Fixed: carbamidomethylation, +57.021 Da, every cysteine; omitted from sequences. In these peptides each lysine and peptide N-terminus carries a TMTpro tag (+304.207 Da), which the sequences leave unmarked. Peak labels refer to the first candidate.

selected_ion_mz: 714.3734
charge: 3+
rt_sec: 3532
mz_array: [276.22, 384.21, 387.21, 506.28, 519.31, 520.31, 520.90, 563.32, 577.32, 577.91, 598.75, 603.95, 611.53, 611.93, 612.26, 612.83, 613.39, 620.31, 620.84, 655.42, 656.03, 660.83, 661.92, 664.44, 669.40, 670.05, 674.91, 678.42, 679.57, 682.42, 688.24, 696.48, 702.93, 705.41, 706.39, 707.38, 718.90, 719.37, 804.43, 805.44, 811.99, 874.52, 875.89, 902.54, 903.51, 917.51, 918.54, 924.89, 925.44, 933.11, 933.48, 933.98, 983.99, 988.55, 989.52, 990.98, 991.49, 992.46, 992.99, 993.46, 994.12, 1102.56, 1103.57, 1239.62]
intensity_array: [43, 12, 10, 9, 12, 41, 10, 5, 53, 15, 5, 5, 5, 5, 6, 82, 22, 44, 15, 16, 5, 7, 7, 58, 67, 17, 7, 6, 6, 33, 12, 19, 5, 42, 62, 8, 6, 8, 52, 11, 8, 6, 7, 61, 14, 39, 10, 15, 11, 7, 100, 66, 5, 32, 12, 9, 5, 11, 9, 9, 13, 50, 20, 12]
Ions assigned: [(933.48, "b(14)^2"), (612.83, "b(9)^2"), (669.40, "b(10)^2"), (706.39, "b(4)"), (902.54, "b(6)"), (577.32, "b(3) or b(8)^2"), (804.43, "y(6)"), (1102.56, "y(9)"), (620.31, "y(10)^2"), (276.22, "y(2)"), (705.41, "y(5)"), (520.31, "b(2)"), (917.51, "y(7)"), (988.55, "y(8)"), (1103.57, "y(9) isotope"), (670.05, "y(11)^2"), (903.51, "b(6) isotope"), (989.52, "y(8) isotope"), (1239.62, "y(10)"), (519.31, "y(4)"), (688.24, "y(5)-NH3 or b(4)-H2O"), (805.44, "y(6) isotope"), (918.54, "y(7) isotope"), (707.38, "b(4) isotope"), (719.37, "b(11)^2"), (875.89, "b(13)^2"), (678.42, "a(4)"), (874.52, "a(6)"), (603.95, "b(9)-H2O^2"), (611.53, "y(10)-H2O^2"), (983.99, "b(15)^2")]
Top hit: NTGEPVHNAIVWQDTR (99%)
PTMs: only the fixed ones
Calculated monoisotopic mass: 2140.0986 Da
Explained intensity: 68%
Bonds covered: 13 of 15
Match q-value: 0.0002
Source protein: Glycerol kinase (glpK, A0A291Q433)
Protein positions: 97-112
Measured neutral mass: 2140.098 Da

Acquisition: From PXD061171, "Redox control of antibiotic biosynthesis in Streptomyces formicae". The material is from Streptomyces formicae. The study examines how the formicamycin biosynthetic gene cluster in Streptomyces formicae is regulated by its pathway-specific regulators, including the redox-sensitive MarR-family repressor ForJ. Whole-cell proteomics compared wild type with a forJ deletion mutant grown on solid medium, using TMT16plex multiplexing with high-pH reversed-phase fractionation. Protease for the digest: trypsin. The fragmentation method was CID, and the measurements were made on Orbitrap Eclipse. The fragment scans are low resolution (about ±0.5 m/z).